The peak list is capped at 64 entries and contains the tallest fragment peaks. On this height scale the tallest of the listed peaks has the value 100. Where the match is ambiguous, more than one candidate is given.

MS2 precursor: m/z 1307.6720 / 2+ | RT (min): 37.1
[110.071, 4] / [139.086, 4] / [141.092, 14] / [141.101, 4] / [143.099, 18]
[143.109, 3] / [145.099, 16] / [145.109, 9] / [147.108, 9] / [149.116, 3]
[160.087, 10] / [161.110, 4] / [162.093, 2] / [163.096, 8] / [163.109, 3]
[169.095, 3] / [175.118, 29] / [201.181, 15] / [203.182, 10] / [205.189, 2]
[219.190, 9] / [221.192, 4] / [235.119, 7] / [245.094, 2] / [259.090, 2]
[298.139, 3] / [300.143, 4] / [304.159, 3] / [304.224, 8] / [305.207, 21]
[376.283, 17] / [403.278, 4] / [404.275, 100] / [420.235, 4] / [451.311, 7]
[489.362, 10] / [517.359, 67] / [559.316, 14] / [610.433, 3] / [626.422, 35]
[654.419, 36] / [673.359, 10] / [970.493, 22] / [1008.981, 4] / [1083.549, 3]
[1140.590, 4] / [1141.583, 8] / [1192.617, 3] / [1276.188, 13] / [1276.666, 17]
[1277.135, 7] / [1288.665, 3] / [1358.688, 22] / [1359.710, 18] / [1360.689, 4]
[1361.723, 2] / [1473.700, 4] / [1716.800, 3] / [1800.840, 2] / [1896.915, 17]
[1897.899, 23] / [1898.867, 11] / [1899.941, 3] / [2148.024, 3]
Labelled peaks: 110.07 -> immonium H | 141.10 -> int(PA-CO) | 169.10 -> int(PA) | 175.12 -> y1 | 235.12 -> int(HP) | 245.09 -> int(PM[Oxidation]) | 298.14 -> int(PAE) | 304.16 -> y2 | 376.28 -> a1 | 404.28 -> b1 | 489.36 -> a2 | 517.36 -> b2 | 559.32 -> y5 | 626.42 -> a3 | 654.42 -> b3 | 673.36 -> y6 | 970.49 -> y9 | 1140.59 -> y11 | 1141.58 -> b7 | 1358.69 -> y13 | 1473.70 -> y14 | 1716.80 -> y16 | 1896.92 -> y18-CH4SO
Putative peptide: [iTRAQ8plex]-VLHPM[Oxidation]GWDAFGLPAENAAIER
How sure: 99%
Mods: an iTRAQ 8-plex tag on the N-terminus and oxidation on M5
Molecular formula: C111[13C]7H180N31[15N]O33S
Calculated mass: 2613.3316 Da

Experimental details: Source species: Microcystis aeruginosa. Experimental condition: strain: FACHB-905; material: cells; medium: BG-11 with varied phosphorus; time: 7 days; mixed conditions: phosphorus 5.4 mg/L (2 replicates), 0.054 mg/L (3 replicates), 0 mg/L (3 replicates); fraction: SCX fraction 9. Proteins were proteolysed with trypsin. Spectra were acquired by HCD fragmentation; the instrument was Q Exactive HF.